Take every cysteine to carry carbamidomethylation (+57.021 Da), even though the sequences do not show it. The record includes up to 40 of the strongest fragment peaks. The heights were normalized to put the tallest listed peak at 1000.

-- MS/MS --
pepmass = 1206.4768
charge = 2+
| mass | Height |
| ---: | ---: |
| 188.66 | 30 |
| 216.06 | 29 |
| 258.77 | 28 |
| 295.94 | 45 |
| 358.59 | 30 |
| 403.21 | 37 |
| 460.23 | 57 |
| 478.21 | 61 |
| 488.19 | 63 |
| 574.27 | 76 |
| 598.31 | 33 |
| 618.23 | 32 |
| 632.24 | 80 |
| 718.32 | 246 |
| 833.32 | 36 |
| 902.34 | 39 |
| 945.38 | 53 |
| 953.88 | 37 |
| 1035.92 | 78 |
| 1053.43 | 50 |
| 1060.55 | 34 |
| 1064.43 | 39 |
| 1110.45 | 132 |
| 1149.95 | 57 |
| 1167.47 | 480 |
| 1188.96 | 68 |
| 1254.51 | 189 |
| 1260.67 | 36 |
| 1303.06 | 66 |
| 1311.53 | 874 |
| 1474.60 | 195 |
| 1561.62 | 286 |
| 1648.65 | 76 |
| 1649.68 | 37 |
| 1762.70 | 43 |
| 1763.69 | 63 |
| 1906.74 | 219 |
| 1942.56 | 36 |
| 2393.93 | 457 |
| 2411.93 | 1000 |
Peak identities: 403.21 y(5), 460.23 y(6), 574.27 y(8), 718.32 y(10), 1053.43 y(13), 1110.45 y(14), 1167.47 y(15), 1254.51 y(16), 1311.53 y(17), 1474.60 y(18), 1561.62 y(19), 1648.65 y(20), 1762.70 y(22), 1906.74 y(24), 953.88 y(24)^2, 488.19 b(7)-H2O, 632.24 b(9)-H2O, 833.32 b(12)-H2O, 2411.93 p
Best candidate: GGGGGGYGSGGSSYGSGGGS[Formyl]YGSGGGGGGGR
Match confidence: 0.40
Close rivals: none of these, 0.60
Observed mass: 2410.939 Da

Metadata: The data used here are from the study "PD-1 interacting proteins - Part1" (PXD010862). Species: Mus musculus. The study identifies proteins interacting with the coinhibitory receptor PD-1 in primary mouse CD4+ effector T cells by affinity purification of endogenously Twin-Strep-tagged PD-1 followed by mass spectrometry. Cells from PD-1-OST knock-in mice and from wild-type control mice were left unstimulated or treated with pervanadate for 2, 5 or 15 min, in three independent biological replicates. Experimental condition: material: CD4+ effector T cells; extract: Strep-Tactin affinity purification of PD-1 complexes. The peptides result from digestion with trypsin. The measurements were made on Orbitrap Fusion Lumos. The peak lists were processed by MaxQuant, which moves fragments of known charge to their 1+ m/z.